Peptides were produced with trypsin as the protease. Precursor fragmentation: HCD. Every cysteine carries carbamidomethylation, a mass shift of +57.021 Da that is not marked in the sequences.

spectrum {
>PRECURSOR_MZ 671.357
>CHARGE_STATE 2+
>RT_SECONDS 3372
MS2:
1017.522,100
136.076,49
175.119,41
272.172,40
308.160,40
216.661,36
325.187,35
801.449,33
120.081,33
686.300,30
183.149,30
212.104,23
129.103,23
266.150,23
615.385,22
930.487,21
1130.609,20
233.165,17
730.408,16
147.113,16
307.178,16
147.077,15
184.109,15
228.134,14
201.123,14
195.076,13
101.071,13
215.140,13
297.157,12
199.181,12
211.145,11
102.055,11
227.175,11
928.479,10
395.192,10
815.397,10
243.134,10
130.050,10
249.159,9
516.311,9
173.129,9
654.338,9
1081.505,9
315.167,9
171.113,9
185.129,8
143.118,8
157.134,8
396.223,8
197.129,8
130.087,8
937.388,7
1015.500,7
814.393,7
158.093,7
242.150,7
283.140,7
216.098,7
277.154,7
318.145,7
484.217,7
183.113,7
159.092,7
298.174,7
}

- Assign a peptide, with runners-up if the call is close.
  {"NPISEADVEIVR": 0.99}

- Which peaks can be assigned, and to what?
  1017.522 y9+, 175.119 y1+, 308.160 b3-NH3+, 325.187 b3+, 801.449 y7+, 212.104 b2+, 615.385 y5+, 930.487 y8+, 1130.609 y10+, 730.408 y6+, 307.178 b3-H2O+, 184.109 a2+, 195.076 b2-NH3+, 102.055 E immonium, 395.192 b4-NH3+, 516.311 y4+, 158.093 y1-NH3+, 298.174 PIS internal